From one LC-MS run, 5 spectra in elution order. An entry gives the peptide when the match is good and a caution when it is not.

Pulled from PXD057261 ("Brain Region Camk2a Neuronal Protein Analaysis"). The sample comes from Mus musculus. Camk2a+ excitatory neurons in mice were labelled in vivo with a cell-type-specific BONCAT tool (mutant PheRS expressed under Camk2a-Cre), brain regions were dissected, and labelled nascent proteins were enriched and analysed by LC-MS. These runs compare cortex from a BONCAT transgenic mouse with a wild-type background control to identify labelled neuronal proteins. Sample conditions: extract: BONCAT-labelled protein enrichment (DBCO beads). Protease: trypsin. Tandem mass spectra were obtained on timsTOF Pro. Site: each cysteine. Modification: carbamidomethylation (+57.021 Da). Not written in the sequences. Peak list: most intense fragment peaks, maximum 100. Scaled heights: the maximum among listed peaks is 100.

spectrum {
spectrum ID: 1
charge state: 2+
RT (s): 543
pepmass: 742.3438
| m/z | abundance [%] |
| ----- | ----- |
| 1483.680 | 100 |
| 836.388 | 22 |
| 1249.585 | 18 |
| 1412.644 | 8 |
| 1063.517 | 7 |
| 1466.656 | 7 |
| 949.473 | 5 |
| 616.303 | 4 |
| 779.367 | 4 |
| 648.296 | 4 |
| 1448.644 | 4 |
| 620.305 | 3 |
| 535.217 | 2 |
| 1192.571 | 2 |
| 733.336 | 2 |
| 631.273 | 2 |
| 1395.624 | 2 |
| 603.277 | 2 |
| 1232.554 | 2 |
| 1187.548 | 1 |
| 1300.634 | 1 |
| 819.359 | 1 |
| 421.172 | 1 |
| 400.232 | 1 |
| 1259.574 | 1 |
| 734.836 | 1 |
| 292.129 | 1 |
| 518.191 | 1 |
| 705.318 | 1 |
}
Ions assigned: 400.232 -> y3+, 616.303 -> y5+, 779.367 -> y6+, 836.388 -> y7+, 949.473 -> y8+, 1063.517 -> y9+, 1192.571 -> y10+, 1249.585 -> y11+, 1412.644 -> y12+, 292.129 -> b3+, 421.172 -> b4+, 535.217 -> b5+, 648.296 -> b6+, 705.318 -> b7+, 819.359 -> y7-NH3+, 1232.554 -> y11-NH3+, 1395.624 -> y12-NH3+, 518.191 -> b5-NH3+, 631.273 -> b6-NH3+, 620.305 -> a6+, 733.336 -> parent-H2O++, 1483.680 -> parent+
Ranked matches:
1. AYGENIGYSEKD[-18.0106]R (65%)
2. AYGENIGYS[-18.0106]EKDR (5%)

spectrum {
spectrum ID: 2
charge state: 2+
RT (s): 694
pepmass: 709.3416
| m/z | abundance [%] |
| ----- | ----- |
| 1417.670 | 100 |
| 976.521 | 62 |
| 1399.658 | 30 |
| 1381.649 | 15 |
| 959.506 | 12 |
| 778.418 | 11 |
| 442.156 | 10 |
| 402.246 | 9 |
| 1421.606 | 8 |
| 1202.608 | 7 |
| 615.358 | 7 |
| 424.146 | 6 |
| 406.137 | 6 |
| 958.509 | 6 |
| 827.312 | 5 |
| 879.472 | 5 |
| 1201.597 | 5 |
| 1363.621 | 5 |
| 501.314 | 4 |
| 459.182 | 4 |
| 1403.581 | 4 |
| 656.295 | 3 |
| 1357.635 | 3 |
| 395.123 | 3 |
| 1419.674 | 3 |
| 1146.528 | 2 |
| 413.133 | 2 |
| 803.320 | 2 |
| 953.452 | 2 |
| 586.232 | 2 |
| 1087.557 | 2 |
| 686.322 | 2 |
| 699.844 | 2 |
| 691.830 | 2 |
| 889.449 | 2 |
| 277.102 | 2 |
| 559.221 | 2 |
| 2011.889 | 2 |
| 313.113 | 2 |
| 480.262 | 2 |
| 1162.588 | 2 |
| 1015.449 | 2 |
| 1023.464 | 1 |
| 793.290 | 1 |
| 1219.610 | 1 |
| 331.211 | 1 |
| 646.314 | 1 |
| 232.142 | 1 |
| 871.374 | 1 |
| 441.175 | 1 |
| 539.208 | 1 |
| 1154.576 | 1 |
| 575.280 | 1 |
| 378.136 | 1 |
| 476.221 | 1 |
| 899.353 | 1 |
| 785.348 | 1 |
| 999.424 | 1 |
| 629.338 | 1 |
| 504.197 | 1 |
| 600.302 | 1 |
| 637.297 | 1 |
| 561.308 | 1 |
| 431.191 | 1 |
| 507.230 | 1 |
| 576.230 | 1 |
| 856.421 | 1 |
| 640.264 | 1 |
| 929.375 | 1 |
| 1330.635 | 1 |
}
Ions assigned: 232.142 -> y2+, 331.211 -> y3+, 402.246 -> y4+, 501.314 -> y5+, 615.358 -> y6+, 778.418 -> y7+, 879.472 -> y8+, 976.521 -> y9+, 1162.588 -> y11+, 1219.610 -> y12+, 1330.635 -> y13+, 313.113 -> b4+, 442.156 -> b5+, 539.208 -> b6+, 640.264 -> b7+, 803.320 -> b8+, 958.509 -> y9-H2O+, 959.506 -> y9-NH3+, 1087.557 -> y10-H2O+, 1201.597 -> y12-H2O+, 424.146 -> b5-H2O+, 899.353 -> b9-H2O+, 1417.670 -> parent+, 575.280 -> int PTYNV, 1202.608 -> y12-H2O+ iso1
Ranked matches:
1. SQ[-17.0265]GGEPTYNVAVGR (75%)

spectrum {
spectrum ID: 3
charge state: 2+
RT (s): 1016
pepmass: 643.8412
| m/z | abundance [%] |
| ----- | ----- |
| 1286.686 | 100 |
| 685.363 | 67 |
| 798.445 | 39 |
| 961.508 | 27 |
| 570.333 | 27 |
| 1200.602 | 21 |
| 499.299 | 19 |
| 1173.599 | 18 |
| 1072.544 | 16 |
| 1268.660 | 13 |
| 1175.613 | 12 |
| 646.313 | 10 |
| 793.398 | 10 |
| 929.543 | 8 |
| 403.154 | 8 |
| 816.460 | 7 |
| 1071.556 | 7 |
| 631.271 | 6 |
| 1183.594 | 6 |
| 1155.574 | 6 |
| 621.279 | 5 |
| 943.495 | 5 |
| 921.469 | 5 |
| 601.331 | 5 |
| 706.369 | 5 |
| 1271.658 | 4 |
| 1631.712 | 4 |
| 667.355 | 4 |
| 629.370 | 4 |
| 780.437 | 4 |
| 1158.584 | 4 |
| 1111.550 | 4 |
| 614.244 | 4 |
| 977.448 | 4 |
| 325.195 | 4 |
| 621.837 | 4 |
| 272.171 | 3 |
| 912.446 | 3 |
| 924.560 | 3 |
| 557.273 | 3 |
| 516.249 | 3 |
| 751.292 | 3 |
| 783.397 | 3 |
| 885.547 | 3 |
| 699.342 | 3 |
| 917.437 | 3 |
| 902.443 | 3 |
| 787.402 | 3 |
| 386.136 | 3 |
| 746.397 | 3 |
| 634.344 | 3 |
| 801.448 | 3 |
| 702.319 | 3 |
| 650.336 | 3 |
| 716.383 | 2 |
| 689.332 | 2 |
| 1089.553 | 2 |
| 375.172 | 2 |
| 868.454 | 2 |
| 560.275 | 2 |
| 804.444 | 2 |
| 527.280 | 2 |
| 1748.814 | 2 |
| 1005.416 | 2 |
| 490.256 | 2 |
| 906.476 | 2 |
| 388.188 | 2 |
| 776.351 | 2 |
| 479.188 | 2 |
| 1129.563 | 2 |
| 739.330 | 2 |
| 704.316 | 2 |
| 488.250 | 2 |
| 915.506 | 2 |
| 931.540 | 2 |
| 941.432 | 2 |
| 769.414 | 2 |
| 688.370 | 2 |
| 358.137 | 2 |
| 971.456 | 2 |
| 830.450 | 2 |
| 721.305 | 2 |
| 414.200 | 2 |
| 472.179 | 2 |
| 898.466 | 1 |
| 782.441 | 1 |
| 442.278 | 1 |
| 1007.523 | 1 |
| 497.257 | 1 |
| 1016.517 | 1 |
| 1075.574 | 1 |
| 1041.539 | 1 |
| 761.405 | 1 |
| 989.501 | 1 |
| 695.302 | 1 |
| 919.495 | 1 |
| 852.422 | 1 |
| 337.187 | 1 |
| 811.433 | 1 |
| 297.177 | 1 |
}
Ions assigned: 272.171 -> y2+, 442.278 -> y4+, 499.299 -> y5+, 570.333 -> y6+, 685.363 -> y7+, 798.445 -> y8+, 961.508 -> y9+, 1072.544 -> y10+, 1173.599 -> y11+, 667.355 -> y7-H2O+, 780.437 -> y8-H2O+, 943.495 -> y9-H2O+, 1155.574 -> y11-H2O+, 699.342 -> b6-H2O+, 388.188 -> int Q[-17.0265]YL
Ranked matches:
1. ITQ[-17.0265]YLDAGGIPR (60%)

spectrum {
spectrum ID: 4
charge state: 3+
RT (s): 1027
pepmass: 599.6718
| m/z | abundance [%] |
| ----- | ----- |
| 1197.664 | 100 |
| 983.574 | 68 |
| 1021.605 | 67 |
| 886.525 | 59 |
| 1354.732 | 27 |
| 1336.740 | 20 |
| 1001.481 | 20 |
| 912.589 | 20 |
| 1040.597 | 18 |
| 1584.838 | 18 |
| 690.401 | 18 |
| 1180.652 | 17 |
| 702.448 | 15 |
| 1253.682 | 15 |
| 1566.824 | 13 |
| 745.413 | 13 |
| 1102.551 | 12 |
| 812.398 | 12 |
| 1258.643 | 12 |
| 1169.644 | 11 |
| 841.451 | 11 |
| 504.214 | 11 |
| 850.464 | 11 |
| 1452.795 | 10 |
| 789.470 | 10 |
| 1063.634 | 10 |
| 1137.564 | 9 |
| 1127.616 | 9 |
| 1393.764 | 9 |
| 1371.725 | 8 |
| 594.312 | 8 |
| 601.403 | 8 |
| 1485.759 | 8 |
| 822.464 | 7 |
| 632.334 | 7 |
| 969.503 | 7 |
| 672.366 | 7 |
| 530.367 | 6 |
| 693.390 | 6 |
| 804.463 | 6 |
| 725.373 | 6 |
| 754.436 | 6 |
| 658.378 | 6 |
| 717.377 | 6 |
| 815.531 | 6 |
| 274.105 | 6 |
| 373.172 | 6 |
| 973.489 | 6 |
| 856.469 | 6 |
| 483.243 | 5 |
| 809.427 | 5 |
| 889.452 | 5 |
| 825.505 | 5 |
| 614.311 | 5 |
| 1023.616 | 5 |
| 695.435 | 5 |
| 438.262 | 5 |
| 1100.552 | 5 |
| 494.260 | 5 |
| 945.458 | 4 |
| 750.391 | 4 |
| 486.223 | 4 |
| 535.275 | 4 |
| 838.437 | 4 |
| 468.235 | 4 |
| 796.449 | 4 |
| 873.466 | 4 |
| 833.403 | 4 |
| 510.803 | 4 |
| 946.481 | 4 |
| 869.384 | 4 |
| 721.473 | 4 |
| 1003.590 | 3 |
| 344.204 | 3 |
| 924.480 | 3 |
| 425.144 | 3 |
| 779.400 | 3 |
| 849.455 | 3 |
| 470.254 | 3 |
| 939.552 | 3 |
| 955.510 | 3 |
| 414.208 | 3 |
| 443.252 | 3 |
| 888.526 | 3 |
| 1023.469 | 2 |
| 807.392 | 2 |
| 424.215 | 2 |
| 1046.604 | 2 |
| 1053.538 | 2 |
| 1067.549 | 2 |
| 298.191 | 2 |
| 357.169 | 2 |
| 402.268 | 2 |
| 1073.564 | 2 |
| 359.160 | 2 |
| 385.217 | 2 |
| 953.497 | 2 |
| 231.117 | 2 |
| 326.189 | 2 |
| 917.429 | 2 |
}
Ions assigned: 402.268 -> y4+, 530.367 -> y5+, 601.403 -> y6+, 702.448 -> y7+, 815.531 -> y8+, 1253.682 -> y12+, 1354.732 -> y13+, 1584.838 -> y15+, 849.455 -> y16++, 344.204 -> b3+, 1063.634 -> y10-H2O+, 1566.824 -> y15-H2O+, 326.189 -> b3-H2O+, 725.373 -> b14-NH3++
Ranked matches:
1. VIMVTGDH[+15.9949]P[+15.9949]ITAKAIAK (25%)
2. VIM[+15.9949]VTGDH[+15.9949]PITAKAIAK (10%)

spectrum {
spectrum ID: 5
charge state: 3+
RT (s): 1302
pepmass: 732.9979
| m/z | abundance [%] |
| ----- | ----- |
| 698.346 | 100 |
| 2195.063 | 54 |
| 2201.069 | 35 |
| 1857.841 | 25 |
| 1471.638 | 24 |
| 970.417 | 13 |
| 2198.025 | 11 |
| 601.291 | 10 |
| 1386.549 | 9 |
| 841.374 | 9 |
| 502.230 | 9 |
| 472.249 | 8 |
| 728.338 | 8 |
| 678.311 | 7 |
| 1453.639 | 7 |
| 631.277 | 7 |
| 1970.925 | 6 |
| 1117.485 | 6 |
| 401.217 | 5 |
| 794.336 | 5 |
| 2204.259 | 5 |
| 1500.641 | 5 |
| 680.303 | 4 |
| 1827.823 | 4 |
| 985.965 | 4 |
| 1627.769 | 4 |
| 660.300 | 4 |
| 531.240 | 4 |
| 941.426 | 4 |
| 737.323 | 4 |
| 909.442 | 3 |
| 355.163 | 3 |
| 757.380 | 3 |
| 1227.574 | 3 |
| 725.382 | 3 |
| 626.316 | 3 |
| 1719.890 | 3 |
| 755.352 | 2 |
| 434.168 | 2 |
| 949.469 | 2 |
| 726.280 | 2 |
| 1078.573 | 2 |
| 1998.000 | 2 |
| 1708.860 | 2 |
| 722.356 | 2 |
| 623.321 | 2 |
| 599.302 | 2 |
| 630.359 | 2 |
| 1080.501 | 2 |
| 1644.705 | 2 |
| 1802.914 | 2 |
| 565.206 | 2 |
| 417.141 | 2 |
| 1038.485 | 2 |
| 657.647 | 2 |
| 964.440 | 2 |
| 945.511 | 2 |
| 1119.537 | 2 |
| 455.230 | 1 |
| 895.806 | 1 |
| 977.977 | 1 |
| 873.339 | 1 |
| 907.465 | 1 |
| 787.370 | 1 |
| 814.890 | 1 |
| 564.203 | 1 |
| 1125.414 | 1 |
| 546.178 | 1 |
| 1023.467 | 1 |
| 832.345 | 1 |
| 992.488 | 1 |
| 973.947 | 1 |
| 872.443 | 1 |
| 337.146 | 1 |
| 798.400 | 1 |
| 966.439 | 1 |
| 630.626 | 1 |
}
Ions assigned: 401.217 -> y3+, 472.249 -> y4+, 601.291 -> y5+, 698.346 -> y6+, 1023.467 -> y9+, 1080.501 -> y10+, 1227.574 -> y11+, 531.240 -> b5+, 678.311 -> b6+, 841.374 -> b7+, 970.417 -> b8+, 1117.485 -> b9+, 1386.549 -> b12+, 455.230 -> y4-NH3+, 909.442 -> y8-NH3+, 355.163 -> b3-H2O+, 660.300 -> b6-H2O+, 417.141 -> int FGD[-18.0106]D
Ranked matches:
1. KEDGTFYEFGD[-18.0106]DIPEAPER (60%)
2. KEDGTFYEFGDD[-18.0106]IPEAPER (25%)
Protein match: Asparagine--tRNA ligase, cytoplasmic (Nars1, Q8BP47)
Protein's organism: Mus musculus